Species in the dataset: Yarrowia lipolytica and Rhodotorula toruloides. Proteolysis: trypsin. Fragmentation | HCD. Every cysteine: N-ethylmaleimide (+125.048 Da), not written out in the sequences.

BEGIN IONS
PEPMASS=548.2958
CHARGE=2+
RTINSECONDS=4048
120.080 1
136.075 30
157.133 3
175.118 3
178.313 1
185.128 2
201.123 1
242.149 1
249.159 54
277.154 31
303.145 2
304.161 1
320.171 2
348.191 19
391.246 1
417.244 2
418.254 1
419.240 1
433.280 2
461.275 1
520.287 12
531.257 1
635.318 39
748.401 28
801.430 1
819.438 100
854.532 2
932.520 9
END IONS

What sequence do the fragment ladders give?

Taking the precursor at m/z 548.2958 with its charge of 2+, we get a neutral mass of 1094.577 Da.

Starting from water plus a proton (19.018), the y series reads from the C-terminus:
y1 175.118: +156.100 = R
y2 304.161: +129.043 = E
y3 417.244: +113.083 = L/I
y5 635.318: +218.074 = a gap (could be A + M(+15.99), or M + S, in either order)
y6 748.401: +113.083 = L/I
y7 819.438: +71.037 = A
y8 932.520: +113.082 = L/I
Subtracting the last y ion from MH+: 163.06 = Y

The b ions, taken from the N-terminus, build up from a proton (1.007):
b2 277.154: +276.147 = a gap (could be L/I + Y, in either order)
b3 348.191: +71.037 = A
b4 461.275: +113.084 = L/I

Together the steps give YLAL(218.074 Da)LER, with each open stretch written as its mass. Leu and Ile weigh the same, so both are written L.

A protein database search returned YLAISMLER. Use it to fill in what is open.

218.074 Da is SM, whose residues add up to 218.073.
Calculated mass 1094.579 Da; observed 1094.577 Da.

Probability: 0.99
Peak labels: 136.075 = imm Y | 157.133 = internal LA-CO | 175.118 = y1 | 185.128 = internal LA | 201.123 = internal IS | 249.159 = a2 | 277.154 = b2 | 304.161 = y2 | 348.191 = b3 | 417.244 = y3 | 433.280 = a4 | 461.275 = b4 | 531.257 = y4-NH3 | 635.318 = y5 | 748.401 = y6 | 801.430 = y7-H2O | 819.438 = y7 | 932.520 = y8